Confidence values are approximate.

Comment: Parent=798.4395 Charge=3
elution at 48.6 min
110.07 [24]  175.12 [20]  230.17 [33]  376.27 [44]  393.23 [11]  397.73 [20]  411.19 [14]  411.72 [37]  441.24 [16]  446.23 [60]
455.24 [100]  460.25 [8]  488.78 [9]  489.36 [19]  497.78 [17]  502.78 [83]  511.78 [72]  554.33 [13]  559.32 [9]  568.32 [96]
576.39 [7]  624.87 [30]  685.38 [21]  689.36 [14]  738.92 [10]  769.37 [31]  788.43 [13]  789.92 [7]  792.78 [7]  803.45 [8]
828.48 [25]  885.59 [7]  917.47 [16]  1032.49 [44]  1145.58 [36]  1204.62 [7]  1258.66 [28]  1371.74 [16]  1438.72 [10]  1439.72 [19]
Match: (tmt)-QAAAGGHSLLLLDEVTQGLDR
Posterior probability: 0.99
Mods: a TMT 6/10/11-plex tag on the N-terminus; Chemical formula: C100[13C]4H174N29[15N]O34; Monoisotopic mass: 2392.2913 Da; Error: +2.2 ppm; Intensity explained: 73%; Bonds covered: 12 of 20; Order not fixed by the main ion series: Q1-G6, T16-Q17, G18-D20
Labelled peaks: y1+ = 175.12, y4+ = 460.25, y6+ = 689.36, y7+ = 788.43, y8+ = 917.47, y9+ = 1032.49, y10+ = 1145.58, y11+ = 1258.66, y12+ = 1371.74, b6+ = 685.38, b7++ = 411.72, b8++ = 455.24, b9++ = 511.78, b10++ = 568.32, b11++ = 624.87, b13++ = 738.92, b14++ = 803.45, b8-H2O++ = 446.23, b9-H2O++ = 502.78, b10-H2O++ = 559.32, H immonium = 110.07, cleaved tag = 230.17

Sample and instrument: Origin (species): Oceanidesulfovibrio marinus. Experimental condition: run type: fraction series; strain: CS1; material: cells. The digesting enzyme was trypsin. Instrument: Q Exactive Plus; fragmentation: HCD.